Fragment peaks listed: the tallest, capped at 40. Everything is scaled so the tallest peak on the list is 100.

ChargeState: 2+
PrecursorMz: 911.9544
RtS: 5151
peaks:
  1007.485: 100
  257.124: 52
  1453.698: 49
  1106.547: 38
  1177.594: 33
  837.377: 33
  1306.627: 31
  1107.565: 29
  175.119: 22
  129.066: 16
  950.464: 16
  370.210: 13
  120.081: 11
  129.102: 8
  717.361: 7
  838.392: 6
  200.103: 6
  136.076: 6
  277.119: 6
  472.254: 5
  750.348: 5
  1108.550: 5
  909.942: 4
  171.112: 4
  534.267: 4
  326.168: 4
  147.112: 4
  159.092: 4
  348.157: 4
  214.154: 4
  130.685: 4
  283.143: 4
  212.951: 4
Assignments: y(1) +R (175.119), y(4) +VME (534.267), y(6) +SE (750.348), y(7) +S (837.377), y(8) +L (950.464), y(9) +G (1007.485), y(10) +V (1106.547), y(11) +A (1177.594), y(12) +E (1306.627), y(13) +F (1453.698), b(2) +GA (129.066), b(3) +Q (257.124), b(4) +I (370.210), b(7) +FEA (717.361), int. AV (171.112), int. AQ (200.103), int. FE (277.119), int. FEA (348.157), imm(F) (120.081)
Proposed sequence: GAQIFEAVGLSSEVMER, 99%
Modifications: none
Molecular formula: C78H127N21O27S
Bond coverage: 12 of 16
Measured neutral mass: 1821.894 Da
Order taken from the database: G1-A2, S12-E13, V14-E16

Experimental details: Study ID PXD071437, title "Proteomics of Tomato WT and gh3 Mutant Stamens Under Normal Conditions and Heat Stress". The sample originates from Solanum lycopersicum. Conditions of this sample: strain: Micro-Tom; material: stamens from 10 mm floral buds. The protease here was trypsin. Data were collected on Q Exactive.